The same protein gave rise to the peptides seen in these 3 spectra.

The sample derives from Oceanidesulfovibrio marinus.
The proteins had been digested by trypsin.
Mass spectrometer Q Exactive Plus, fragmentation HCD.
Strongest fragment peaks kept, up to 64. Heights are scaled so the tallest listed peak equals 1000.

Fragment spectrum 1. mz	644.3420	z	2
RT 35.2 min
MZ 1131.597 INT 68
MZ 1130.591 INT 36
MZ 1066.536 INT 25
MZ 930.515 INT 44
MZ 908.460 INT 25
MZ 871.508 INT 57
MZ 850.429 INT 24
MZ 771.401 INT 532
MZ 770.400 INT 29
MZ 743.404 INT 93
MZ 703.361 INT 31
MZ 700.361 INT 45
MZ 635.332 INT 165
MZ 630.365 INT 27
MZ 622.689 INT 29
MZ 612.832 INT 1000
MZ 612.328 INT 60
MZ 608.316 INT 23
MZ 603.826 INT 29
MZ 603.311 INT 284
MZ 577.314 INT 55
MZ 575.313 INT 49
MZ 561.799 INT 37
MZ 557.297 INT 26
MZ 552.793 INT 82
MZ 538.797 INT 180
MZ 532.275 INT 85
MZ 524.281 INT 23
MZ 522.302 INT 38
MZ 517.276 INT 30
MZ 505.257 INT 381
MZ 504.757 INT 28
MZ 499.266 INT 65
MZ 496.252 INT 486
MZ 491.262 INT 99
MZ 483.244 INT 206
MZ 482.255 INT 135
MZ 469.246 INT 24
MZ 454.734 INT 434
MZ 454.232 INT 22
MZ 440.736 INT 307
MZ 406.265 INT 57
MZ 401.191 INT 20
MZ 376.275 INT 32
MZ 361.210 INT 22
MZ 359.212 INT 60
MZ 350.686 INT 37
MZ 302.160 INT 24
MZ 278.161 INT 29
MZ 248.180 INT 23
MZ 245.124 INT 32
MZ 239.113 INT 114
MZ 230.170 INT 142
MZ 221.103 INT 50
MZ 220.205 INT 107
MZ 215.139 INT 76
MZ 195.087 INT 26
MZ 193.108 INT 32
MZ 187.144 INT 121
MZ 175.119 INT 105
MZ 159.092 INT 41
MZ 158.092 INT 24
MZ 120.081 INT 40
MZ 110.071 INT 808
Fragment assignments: 517.276 [y4], 361.210 [b1 +[+229.1629]-M], 532.275 [b3 +GN], 603.311 [b4 +A], 700.361 [b5 +P], 771.401 [b6 +A], 908.460 [b7 +H], 454.734 [b7(2+)], 505.257 [b8(2+) +T], 561.799 [b9(2+) +L], 499.266 [y4-18], 496.252 [b8-18(2+)], 552.793 [b9-18(2+)], 575.313 [a4], 743.404 [a6], 635.332 [prec-18(2+)], 187.144 [int. TL-28], 215.139 [int. TL], 221.103 [int. HT-18], 239.113 [int. HT], 110.071 [Imm-H], 120.081 [Imm-F], 230.170 [tag ion]
Possible peptides: {"[+229.1629]-MGNAPAHTLF": "near certain"}

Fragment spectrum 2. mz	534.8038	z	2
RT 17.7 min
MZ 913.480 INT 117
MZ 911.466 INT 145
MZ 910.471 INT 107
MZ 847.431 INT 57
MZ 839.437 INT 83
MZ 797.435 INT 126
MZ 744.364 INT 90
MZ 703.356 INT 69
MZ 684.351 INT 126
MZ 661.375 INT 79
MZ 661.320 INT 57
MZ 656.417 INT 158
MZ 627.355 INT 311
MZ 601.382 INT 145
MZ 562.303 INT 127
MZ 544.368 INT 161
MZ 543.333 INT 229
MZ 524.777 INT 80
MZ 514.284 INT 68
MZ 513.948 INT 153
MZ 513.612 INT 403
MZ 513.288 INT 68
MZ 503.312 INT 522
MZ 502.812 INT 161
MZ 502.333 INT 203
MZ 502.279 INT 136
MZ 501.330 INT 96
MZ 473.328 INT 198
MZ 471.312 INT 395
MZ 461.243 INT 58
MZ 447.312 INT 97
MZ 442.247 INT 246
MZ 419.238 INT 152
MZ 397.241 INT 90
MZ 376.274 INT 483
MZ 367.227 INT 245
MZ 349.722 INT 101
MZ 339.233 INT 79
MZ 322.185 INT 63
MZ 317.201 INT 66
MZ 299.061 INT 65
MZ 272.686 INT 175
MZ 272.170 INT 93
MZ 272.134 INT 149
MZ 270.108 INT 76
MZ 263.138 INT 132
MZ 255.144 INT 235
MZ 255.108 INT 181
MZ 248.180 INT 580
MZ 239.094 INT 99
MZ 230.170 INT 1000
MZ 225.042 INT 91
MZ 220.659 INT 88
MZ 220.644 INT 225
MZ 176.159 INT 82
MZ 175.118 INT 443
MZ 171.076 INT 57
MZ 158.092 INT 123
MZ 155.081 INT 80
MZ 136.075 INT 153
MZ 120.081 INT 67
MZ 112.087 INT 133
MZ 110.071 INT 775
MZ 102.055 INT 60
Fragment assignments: 175.118 [y1 +R], 272.170 [y2 +P], 627.355 [y6], 442.247 [b2 +[+229.1629]-PD], 513.288 [b3 +A], 684.351 [b5 +GN], 797.435 [b6 +L], 158.092 [y1-17], 255.144 [y2-17], 112.087 [Imm-R-17], 230.170 [tag ion]
Possible peptides: {"[+229.1629]-PDAGNLPR": "near certain"}

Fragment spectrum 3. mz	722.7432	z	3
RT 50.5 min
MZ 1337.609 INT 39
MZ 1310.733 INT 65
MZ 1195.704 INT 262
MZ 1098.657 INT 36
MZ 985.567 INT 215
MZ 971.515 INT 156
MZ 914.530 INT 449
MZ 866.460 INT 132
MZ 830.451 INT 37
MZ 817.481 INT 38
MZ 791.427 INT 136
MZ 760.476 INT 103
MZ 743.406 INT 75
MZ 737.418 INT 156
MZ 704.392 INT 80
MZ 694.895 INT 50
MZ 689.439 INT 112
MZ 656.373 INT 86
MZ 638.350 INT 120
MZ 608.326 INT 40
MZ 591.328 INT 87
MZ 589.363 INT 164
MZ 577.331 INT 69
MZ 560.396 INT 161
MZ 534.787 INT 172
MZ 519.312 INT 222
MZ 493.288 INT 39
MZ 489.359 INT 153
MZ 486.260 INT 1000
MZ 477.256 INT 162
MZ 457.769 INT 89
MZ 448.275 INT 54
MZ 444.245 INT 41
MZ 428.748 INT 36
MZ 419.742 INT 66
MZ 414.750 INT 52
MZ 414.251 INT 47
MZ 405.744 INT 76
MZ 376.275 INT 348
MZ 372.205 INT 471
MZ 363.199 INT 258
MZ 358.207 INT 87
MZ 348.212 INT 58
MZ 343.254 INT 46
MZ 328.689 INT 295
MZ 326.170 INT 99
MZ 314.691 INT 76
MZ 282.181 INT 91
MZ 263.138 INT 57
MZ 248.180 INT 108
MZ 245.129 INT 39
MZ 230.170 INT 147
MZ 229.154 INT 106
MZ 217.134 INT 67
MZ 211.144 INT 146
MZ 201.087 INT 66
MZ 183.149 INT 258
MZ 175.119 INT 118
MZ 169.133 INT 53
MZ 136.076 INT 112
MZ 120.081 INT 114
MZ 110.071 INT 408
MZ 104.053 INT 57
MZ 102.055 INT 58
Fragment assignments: 175.119 [y1 +R], 589.363 [y5], 704.392 [y6 +D], 817.481 [y7 +L], 914.530 [y8 +P], 457.769 [y8(2+)], 985.567 [y9 +A], 493.288 [y9(2+)], 1098.657 [y10 +I], 1195.704 [y11 +P], 1310.733 [y12 +D], 448.275 [b2 +[+229.1629]-AF], 519.312 [b3 +A], 656.373 [b4 +H], 328.689 [b4(2+)], 743.406 [b5 +S], 372.205 [b5(2+)], 428.748 [b6(2+) +I], 971.515 [b7 +D], 486.260 [b7(2+)], 534.787 [b8(2+) +P], 591.328 [b9(2+) +I], 363.199 [b5-18(2+)], 419.742 [b6-18(2+)], 477.256 [b7-18(2+)], 183.149 [int. PI-28], 211.144 [int. PI], 282.181 [int. PIA], 326.170 [int. IDP], 110.071 [Imm-H], 120.081 [Imm-F], 230.170 [tag ion]
Possible peptides: {"[+229.1629]-AFAHSIDPIAPLDISITR": "near certain"}

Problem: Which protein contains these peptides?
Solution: Type I-C CRISPR-associated protein Cas7/Csd2 (cas7c, A0ABX6NI78).

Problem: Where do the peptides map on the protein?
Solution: PDAGNLPR (25-32), AFAHSIDPIAPLDISITR (139-156), MGNAPAHTLF (239-248).

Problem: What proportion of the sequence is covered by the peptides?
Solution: The peptides cover 36 of the 288 residues, i.e. 12%.